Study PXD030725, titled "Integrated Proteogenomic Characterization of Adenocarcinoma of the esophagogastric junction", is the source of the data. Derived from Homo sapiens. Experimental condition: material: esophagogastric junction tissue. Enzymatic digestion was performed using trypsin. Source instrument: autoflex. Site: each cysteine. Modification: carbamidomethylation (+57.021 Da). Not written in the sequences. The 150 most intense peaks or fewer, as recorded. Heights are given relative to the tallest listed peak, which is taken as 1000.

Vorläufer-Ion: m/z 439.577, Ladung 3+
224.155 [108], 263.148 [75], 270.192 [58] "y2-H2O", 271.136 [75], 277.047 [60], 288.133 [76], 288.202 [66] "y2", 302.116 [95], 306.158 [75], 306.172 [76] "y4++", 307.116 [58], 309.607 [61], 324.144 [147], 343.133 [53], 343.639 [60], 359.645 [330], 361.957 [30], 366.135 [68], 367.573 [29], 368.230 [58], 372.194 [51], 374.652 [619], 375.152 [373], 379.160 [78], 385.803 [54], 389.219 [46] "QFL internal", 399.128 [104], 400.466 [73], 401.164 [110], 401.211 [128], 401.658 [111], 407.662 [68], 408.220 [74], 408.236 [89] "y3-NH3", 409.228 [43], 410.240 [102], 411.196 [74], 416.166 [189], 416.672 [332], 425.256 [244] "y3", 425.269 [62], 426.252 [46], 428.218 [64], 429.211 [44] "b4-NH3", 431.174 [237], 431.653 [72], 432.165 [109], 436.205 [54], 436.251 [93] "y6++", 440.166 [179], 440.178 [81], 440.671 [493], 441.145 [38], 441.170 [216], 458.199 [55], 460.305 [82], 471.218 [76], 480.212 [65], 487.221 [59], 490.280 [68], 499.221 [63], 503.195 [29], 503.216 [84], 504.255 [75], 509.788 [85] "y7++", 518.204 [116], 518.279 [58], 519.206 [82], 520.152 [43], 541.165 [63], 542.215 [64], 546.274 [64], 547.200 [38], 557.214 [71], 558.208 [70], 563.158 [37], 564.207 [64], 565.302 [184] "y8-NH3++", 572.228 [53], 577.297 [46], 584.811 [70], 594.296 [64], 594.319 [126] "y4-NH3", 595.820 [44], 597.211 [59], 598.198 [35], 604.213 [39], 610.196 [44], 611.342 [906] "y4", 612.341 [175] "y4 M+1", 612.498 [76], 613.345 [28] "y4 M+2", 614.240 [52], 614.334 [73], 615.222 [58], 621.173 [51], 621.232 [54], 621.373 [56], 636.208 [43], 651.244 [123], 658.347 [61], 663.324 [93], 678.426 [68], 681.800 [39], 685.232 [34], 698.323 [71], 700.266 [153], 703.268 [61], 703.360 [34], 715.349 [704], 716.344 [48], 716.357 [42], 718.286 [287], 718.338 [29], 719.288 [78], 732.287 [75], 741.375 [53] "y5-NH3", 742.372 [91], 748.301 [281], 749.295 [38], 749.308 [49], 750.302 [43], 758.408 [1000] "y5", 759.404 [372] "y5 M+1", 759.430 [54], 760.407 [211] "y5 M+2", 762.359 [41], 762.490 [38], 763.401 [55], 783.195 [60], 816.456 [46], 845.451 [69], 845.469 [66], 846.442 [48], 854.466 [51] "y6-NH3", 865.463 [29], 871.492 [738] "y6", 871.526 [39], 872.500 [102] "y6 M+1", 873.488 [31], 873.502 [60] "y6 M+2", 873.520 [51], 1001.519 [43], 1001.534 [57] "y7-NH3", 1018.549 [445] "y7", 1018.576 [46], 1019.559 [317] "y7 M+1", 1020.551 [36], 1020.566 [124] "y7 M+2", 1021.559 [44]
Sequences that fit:
#1 IGQFLFWHLR 99%
PTMs: none | Formula: C66H93N17O12 | Theoretical neutral mass: 1315.7190 Da | Share of listed intensity explained: 34% | Backbone bonds with an ion: 6 of 9 | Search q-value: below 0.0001 | Precursor neutral mass: 1315.709 Da | Residues whose order the peaks leave open: I1-Q3, L9-R10